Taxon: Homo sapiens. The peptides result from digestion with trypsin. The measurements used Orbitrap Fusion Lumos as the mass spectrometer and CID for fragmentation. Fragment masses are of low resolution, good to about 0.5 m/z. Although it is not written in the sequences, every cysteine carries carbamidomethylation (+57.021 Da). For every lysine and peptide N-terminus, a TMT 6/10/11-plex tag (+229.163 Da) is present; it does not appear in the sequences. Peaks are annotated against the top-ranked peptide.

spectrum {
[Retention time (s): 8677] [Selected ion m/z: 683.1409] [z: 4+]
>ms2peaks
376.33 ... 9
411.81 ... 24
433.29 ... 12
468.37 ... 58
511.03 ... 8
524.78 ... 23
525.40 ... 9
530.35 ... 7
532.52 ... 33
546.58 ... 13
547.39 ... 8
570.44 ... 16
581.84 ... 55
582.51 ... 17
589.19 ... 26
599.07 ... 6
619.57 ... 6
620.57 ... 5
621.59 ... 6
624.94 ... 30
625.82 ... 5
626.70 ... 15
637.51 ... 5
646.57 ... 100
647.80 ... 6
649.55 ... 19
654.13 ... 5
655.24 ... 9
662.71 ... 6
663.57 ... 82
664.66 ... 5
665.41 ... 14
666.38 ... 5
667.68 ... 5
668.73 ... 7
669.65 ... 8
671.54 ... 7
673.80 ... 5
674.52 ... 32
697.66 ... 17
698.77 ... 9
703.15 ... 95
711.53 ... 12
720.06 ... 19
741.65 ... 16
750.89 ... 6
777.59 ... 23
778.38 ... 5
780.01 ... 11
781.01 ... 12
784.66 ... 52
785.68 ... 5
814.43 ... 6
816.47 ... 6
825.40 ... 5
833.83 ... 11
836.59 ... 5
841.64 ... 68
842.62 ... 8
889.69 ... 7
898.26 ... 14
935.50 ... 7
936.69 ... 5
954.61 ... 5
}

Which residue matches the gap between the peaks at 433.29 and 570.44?
A gap of 137.15 fits histidine (H), residue mass 137.06.

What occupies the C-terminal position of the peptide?
Lysine, symbol K.

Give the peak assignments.
376.33  y1+ +K
433.29  y2+ +G
570.44  y3+ +H
532.52  y8++
589.19  y9++ +L
646.57  y10++ +D
703.15  y11++ +I
784.66  y12++ +Y
841.64  y13++ +N
898.26  y14++ +L
954.61  y15++ +L
530.35  b2+ +YH
411.81  b4++ +YE
935.50  b5+ +L
468.37  b5++
524.78  b6++ +L
581.84  b7++ +N
663.57  b8++ +Y
720.06  b9++ +I
777.59  b10++ +D
833.83  b11++ +L
665.41  a3+ or y4-H2O+
936.69  b5+ 13C

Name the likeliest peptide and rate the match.
YHYELLNYIDLPVLAIHGK
Match confidence: very high
Could also be: nothing close